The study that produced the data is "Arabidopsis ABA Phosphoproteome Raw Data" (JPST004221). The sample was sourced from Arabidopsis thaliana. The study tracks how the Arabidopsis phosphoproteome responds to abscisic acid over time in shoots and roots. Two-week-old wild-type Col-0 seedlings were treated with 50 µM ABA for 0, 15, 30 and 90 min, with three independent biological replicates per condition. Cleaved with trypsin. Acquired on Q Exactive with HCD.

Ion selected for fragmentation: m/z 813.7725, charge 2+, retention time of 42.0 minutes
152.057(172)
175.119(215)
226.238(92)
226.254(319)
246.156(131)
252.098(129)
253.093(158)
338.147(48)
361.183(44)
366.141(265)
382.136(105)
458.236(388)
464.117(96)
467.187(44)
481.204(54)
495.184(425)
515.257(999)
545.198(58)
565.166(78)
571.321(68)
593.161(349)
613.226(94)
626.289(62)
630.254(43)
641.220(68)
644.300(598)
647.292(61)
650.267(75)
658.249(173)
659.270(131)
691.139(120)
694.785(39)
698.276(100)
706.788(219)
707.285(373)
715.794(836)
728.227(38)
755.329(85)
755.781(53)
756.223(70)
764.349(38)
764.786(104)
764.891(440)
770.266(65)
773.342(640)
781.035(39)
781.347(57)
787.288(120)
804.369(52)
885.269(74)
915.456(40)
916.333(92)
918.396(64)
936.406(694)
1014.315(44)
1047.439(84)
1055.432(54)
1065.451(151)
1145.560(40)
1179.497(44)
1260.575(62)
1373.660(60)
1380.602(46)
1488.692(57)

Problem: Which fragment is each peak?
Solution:
m/z 175.119: y1
m/z 361.183: y3
m/z 458.236: y4
m/z 464.117: b4-H3PO4
m/z 515.257: y5
m/z 593.161: b5-H3PO4
m/z 626.289: y6-H2O
m/z 644.300: y6
m/z 691.139: b5
m/z 755.329: y7-H2O
m/z 756.223: b6-H3PO4
m/z 764.786: parent-H3PO4^2
m/z 773.342: y7
m/z 885.269: b7-H3PO4
m/z 918.396: y8-H2O
m/z 936.406: y8
m/z 1014.315: b8-H3PO4
m/z 1047.439: y9-H2O
m/z 1065.451: y9
m/z 1179.497: y10

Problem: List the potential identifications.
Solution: {"(ac)-AS(ph)S(ph)NEYEEGPGER": 0.99}

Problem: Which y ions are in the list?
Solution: y1, y3, y4, y5, y6, y7, y8, y9 and y10.

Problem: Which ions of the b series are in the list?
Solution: b5.